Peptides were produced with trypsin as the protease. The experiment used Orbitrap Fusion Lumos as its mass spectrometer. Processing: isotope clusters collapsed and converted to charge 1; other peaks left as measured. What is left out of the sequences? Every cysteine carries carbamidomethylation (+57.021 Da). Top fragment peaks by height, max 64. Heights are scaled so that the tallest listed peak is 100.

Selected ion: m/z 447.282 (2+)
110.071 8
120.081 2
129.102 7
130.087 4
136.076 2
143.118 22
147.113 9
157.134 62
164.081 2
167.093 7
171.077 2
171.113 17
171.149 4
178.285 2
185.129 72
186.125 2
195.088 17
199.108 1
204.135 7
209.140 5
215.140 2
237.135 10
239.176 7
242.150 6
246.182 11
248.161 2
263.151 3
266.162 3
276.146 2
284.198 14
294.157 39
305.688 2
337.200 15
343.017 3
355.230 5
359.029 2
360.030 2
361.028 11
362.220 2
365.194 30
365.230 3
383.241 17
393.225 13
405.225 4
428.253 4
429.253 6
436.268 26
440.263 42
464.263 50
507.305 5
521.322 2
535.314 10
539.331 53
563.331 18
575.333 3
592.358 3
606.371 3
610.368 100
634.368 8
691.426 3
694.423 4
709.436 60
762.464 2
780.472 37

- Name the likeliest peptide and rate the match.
  LAVAVGHVK (0.99)

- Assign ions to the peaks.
  147.11 (y(1)+); 246.18 (y(2)+); 383.24 (y(3)+); 440.26 (y(4)+); 539.33 (y(5)+); 610.37 (y(6)+); 305.69 (y(6)++); 709.44 (y(7)+); 780.47 (y(8)+); 185.13 (b(2)+); 284.20 (b(3)+); 129.10 (y(1)-H2O+); 130.09 (y(1)-NH3+); 365.23 (y(3)-H2O+); 157.13 (a(2)+); 143.12 (internal-AV-CO); 167.09 (internal-GH-CO); 171.11 (internal-AV); 195.09 (internal-GH); 209.14 (internal-HV-CO); 237.14 (internal-HV); 242.15 (internal-AVA); 294.16 (internal-VGH); 365.19 (internal-AVGH); 393.23 (internal-VGHV); 110.07 (H immonium)